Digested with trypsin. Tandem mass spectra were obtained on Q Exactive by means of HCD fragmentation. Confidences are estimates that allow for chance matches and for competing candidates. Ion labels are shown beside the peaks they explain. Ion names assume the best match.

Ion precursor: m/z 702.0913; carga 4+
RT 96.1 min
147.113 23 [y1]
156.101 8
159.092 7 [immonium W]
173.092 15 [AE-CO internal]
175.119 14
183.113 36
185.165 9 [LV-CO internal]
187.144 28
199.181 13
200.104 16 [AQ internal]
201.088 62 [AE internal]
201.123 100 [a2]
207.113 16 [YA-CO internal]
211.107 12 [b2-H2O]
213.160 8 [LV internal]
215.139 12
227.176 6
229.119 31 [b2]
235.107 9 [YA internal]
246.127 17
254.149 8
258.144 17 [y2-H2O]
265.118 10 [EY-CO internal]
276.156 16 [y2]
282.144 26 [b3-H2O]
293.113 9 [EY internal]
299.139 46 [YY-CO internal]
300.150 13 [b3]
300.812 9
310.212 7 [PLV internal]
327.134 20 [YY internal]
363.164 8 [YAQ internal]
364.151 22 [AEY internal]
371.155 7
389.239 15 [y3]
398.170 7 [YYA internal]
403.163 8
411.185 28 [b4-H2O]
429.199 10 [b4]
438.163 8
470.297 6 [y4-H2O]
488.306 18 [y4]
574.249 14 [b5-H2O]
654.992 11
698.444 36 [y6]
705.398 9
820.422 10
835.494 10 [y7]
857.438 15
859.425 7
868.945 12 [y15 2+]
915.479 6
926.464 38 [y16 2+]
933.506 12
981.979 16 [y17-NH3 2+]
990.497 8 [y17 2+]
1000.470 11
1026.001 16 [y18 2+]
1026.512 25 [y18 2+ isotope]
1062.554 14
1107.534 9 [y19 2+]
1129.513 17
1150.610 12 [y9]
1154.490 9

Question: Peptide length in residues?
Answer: 24 residues.

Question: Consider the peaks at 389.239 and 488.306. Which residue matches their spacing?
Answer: Measured gap 99.067 versus residue mass 99.068: a match to valine (V).

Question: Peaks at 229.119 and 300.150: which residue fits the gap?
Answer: Between the peaks lies a gap of 71.031, matching alanine (A), for which the residue mass is 71.037.

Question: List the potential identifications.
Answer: EVAEYYAQN[Deamidated]GNSAEKWEHPLVIEK
Confidence: high, 95%

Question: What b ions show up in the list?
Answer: b2, b3 and b4.

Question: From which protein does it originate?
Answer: Acyl-CoA dehydrogenase family member 11 (Acad11, B3DMA2), residues 399 to 422.